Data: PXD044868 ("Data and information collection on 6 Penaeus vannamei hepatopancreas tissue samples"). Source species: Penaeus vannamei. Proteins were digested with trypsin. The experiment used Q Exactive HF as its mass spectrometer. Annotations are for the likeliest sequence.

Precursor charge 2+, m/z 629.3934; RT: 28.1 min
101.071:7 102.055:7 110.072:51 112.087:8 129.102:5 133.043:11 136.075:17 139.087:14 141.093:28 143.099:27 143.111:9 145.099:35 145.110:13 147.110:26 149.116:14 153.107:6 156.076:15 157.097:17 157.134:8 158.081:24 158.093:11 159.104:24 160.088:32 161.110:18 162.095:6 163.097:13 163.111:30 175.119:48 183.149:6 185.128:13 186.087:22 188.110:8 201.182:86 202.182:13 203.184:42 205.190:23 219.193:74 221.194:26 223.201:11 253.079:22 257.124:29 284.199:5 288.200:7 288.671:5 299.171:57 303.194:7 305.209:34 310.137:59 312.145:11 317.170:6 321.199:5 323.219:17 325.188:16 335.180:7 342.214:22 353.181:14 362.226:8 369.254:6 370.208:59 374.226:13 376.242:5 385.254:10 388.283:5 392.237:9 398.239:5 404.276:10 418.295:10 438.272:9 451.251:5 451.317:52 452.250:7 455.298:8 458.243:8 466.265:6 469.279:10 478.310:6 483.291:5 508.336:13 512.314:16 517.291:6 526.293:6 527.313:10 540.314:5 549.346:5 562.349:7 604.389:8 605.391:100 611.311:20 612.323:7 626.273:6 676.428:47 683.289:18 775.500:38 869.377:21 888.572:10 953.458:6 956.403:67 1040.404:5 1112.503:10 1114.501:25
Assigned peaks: 451.317 y1, 508.336 y2, 605.391 y3, 676.428 y4, 775.500 y5, 888.572 y6, 185.128 b2, 299.171 b3, 370.208 b4, 483.291 b5, 353.181 b4-NH3, 466.265 b5-NH3, 157.134 a2, 342.214 a4, 455.298 a5, 257.124 int. ANA, 284.199 int. AIV, 325.188 int. VAPG, 398.239 int. NAIV
Suggested sequence: IANAIVAPGK[iTRAQ8plex]
How sure: very high, 99%
Other contenders: none
PTMs: an iTRAQ 8-plex tag on K10 | Monoisotopic mass: 1256.7759 Da | Error: -2.9 ppm | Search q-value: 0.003 | Residues the ladder does not order: I1-A2